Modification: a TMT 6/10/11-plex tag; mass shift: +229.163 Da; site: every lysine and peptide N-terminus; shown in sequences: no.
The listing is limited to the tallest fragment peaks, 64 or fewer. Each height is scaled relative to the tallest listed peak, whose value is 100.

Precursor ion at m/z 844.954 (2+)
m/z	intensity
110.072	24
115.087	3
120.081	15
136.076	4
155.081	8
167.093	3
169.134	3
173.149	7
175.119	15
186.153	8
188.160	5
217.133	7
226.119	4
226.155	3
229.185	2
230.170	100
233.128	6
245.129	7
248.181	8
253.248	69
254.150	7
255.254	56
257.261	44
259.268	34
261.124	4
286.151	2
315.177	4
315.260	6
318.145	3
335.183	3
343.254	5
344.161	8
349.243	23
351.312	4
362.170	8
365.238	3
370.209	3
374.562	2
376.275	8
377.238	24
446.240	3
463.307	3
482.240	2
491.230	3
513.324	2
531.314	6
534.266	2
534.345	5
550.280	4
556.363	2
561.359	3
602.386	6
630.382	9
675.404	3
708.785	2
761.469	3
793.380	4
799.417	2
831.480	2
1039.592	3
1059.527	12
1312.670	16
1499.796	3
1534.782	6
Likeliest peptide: FPGVPYTFFTQR - high, 90%
Molecular formula: C80[13C]4H118N17[15N]O19
Theoretical neutral mass: 1687.8925 Da
Share of listed intensity explained: 36%
Cleavages seen: 5 of 11
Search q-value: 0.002
Protein: Phospholipase D (KIW84_058313, A0A9D4X3I6)
Residues: 165-176
Matched peaks: 230.17 is cleaved tag, 377.24 is b1, 349.24 is a1, 1312.67 is y11, 175.12 is y1, 120.08 is F immonium, 1059.53 is y8, 630.38 is b4, 531.31 is b3, 602.39 is a4, 136.08 is Y immonium, 286.15 is y2-NH3, 534.27 is y4-NH3, 799.42 is y6

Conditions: The sample comes from Lathyrus oleraceus subsp. oleraceus. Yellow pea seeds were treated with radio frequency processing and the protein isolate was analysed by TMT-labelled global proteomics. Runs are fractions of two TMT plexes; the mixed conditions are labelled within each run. Sample details: material: seed protein isolate. Peptides were produced with trypsin as the protease. MS used: Q Exactive.